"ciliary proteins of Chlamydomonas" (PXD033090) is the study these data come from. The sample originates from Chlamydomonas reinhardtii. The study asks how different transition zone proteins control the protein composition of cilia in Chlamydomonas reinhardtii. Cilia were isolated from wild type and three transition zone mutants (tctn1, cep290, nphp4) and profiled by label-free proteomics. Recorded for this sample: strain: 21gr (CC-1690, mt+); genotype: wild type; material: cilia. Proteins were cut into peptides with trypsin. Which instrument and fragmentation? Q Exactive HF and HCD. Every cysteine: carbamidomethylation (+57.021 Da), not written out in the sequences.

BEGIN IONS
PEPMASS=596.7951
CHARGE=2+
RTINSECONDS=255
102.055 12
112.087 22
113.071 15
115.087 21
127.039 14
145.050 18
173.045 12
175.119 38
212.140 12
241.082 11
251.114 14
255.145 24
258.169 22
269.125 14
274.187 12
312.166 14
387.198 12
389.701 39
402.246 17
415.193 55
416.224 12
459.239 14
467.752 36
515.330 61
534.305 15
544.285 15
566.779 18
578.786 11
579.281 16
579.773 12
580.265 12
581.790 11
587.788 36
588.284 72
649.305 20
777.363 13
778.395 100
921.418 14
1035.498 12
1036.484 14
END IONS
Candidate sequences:
* [Acetyl]-SERPHQSGPR [99%]
Chemical formula: C48H77N19O17
Calculated mass: 1191.5745 Da
Mass error: +1.0 ppm
Bond coverage: 6 of 9
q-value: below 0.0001
Species: Chlamydomonas reinhardtii
Neutral mass: 1191.576 Da
Peak assignments: 175.12 (y1) | 416.22 (y4) | 544.29 (y5) | 778.40 (y7) | 389.70 (y7(2+)) | 467.75 (y8(2+)) | 415.19 (b3) | 649.31 (b5) | 777.36 (b6) | 921.42 (b8) | 255.15 (y2-NH3) | 312.17 (y3-NH3) | 459.24 (y8-NH3(2+)) | 241.08 (b2-H2O) | 102.06 (a1) | 387.20 (a3) | 587.79 (precursor-H2O(2+)) | 588.28 (precursor-NH3(2+)) | 112.09 (imm. R-NH3)